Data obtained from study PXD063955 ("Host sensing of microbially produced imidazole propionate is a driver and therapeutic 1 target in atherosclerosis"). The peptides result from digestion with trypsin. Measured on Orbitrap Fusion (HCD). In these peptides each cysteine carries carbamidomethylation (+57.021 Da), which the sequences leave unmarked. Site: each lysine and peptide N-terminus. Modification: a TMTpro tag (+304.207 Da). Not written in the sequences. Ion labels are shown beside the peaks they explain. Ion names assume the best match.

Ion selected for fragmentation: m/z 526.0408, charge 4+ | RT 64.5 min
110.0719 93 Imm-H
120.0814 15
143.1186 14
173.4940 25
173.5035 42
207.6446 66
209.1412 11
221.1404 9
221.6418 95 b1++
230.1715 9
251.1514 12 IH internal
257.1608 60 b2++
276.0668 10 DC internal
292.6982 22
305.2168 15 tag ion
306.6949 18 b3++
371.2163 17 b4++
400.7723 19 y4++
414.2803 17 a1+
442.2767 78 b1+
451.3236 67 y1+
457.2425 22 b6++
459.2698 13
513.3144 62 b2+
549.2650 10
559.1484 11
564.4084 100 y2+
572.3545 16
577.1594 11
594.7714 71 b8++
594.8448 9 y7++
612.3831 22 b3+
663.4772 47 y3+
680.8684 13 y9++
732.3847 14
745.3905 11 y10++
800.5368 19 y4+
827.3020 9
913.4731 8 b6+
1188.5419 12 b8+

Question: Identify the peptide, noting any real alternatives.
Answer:
* HAVEGDCDIHVLK | 0.99